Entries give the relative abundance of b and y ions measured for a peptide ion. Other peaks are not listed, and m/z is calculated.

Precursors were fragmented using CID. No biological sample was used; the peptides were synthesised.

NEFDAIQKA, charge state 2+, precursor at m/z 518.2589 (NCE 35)
218.150 15 y2+
230.150 1 y4++
244.093 36 b2+
323.182 1 y6++
346.208 14 y3+
391.161 17 b3+
396.716 2 y7++
459.293 13 y4+
461.237 5 y8++
473.735 34 b8++
506.188 7 b4+
530.330 9 y5+
577.225 7 b5+
645.357 30 y6+
690.309 19 b6+
792.425 100 y7+
818.368 30 b7+
921.468 1 y8+
946.463 1 b8+

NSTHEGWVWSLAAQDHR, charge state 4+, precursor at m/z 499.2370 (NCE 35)
143.073 1 y3+++
156.593 1 y2++
175.119 1 y1+
202.082 2 b2+
209.438 1 y5+++
214.106 1 y3++
220.598 1 b4++
233.117 1 y6+++
278.135 1 y4++
285.119 1 b5++
299.823 1 y8+++
303.130 1 b3+
312.178 2 y2+
313.630 2 b6++
313.654 2 y5++
349.172 7 y6++
361.849 34 y9+++
394.872 13 y10+++
405.714 10 y7++
406.670 6 b7++
427.205 2 y3+
440.189 2 b4+
449.230 44 y8++
456.204 15 b8++
475.906 3 y12+++
542.270 100 y9++
549.244 5 b9++
555.263 3 y4+
564.606 2 y14+++
569.231 1 b5+
591.804 9 y10++
592.760 16 b10++
607.276 1 b16+++
626.253 4 b6+
626.300 4 y5+
627.299 19 y16+++
649.302 2 b11++
684.820 2 b12++
684.844 2 y11++
697.338 1 y6+
713.355 2 y12++
720.339 1 b13++
784.368 1 b14++
810.422 1 y7+
812.332 6 b7+
841.882 1 b15++
846.406 1 y14++
897.454 1 y8+
910.411 1 b16++
911.401 6 b8+
1097.480 1 b9+

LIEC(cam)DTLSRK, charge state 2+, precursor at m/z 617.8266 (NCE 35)
227.175 18 b2+
303.214 4 y2+
356.218 8 b3+
360.206 1 y6++
390.246 15 y3+
440.221 21 y7++
503.330 30 y4+
504.743 100 y8++
516.249 4 b4+
544.774 6 b9++
561.285 45 y9++
604.378 56 y5+
631.276 15 b5+
719.405 25 y6+
732.323 5 b6+
845.407 3 b7+
879.435 50 y7+
932.439 3 b8+
1008.478 98 y8+
1088.541 15 b9+
1121.562 1 y9+

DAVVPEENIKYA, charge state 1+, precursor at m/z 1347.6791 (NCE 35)
381.213 1 y3+
482.261 1 b5+
494.297 1 y4+
608.340 4 y5+
611.304 1 b6+
737.383 5 y6+
740.346 2 b7+
854.389 7 b8+
866.425 1 y7+
963.478 100 y8+
967.473 43 b9+
1062.547 18 y9+
1095.568 6 b10+
1161.615 5 y10+
1232.652 31 y11+
1258.631 79 b11+

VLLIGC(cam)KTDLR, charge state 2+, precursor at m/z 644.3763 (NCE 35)
213.160 9 b2+
288.203 81 y2+
326.244 12 b3+
403.230 2 y3+
425.216 4 y7++
439.328 2 b4+
443.265 1 b8++
481.758 14 y8++
496.349 1 b5+
500.778 1 b9++
504.278 6 y4+
538.300 33 y9++
557.320 2 b10++
594.842 10 y10++
632.373 5 y5+
656.380 2 b6+
784.475 2 b7+
792.403 9 y6+
849.425 50 y7+
885.523 2 b8+
962.509 17 y8+
1000.550 100 b9+
1075.593 10 y9+
1113.634 3 b10+
1188.677 1 y10+

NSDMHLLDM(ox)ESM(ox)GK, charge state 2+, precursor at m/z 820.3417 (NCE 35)
317.109 5 b3+
351.170 3 y3+
406.192 1 b7++
438.202 10 y4+
448.150 2 b4+
528.241 1 y9++
537.223 1 b9++
567.244 10 y5+
585.209 20 b5+
596.770 8 y10++
662.291 35 y11++
698.293 42 b6+
714.280 38 y6+
718.778 2 b12++
719.804 14 y12++
747.289 11 b13++
763.320 13 y13++
811.377 100 b7+
829.307 12 y7+
926.404 49 b8+
942.391 42 y8+
1055.475 28 y9+
1073.439 7 b9+
1192.534 16 y10+
1202.482 16 b10+
1289.514 4 b11+
1323.574 3 y11+
1436.549 5 b12+
1438.601 1 y12+
1493.571 2 b13+
1525.633 1 y13+